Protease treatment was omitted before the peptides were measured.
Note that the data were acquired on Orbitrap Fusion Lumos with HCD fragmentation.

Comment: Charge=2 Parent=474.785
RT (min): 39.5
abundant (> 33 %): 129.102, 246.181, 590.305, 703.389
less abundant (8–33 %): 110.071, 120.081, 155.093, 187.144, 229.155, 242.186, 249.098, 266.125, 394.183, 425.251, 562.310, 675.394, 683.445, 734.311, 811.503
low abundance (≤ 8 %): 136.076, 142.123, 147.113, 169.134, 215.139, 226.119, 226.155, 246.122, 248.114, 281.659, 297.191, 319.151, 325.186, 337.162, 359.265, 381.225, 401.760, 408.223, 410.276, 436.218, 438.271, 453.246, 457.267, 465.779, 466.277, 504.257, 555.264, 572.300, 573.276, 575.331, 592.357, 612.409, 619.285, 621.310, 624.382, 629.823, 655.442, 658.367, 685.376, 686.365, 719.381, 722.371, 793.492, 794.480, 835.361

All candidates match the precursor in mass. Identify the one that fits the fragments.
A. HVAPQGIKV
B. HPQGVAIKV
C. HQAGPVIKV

The peptide is HQAGPVIKV (C). Tally of matched b and y ions: 5 for A, 5 for B and 11 for C.

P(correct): 99%
Peak labels: 110.07 = imm. H, 226.12 = int(AGP), 229.16 = y2-NH3, 242.19 = int(IK), 246.12 = b5^2+, 246.18 = y2, 248.11 = b2-H2O, 249.10 = b2-NH3, 266.13 = b2, 319.15 = b3-H2O, 325.19 = int(AGPV), 337.16 = b3, 359.27 = y3, 394.18 = b4, 465.78 = parent-H2O^2+, 466.28 = parent-NH3^2+, 562.31 = a6, 572.30 = b6-H2O, 573.28 = b6-NH3, 590.31 = b6, 612.41 = y6, 675.39 = a7, 683.45 = y7, 685.38 = b7-H2O, 686.37 = b7-NH3, 703.39 = b7, 794.48 = y8-NH3, 811.50 = y8